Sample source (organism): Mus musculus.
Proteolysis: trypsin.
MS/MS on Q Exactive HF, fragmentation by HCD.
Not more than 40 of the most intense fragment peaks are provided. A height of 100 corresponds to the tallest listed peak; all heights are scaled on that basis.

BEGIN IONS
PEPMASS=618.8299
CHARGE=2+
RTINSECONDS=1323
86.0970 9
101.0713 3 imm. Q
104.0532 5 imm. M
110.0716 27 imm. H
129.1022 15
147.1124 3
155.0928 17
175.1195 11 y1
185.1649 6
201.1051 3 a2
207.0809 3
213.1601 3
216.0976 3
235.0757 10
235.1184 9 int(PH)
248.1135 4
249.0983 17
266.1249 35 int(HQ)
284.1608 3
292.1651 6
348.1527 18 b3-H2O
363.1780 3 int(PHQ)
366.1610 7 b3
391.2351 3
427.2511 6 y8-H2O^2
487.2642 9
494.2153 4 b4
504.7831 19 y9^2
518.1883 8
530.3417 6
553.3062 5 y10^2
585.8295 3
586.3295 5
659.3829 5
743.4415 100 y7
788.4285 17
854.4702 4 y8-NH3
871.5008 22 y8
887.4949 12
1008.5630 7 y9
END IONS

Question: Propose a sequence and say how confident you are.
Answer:
* MPHQPVTAVTR, 0.99
Likely interfering peptide: M[Oxidation]SLVEEGAVKR [z=2] - b2 235.0757, y5 530.3417, y6 659.3829, y7 788.4285, y8 887.4949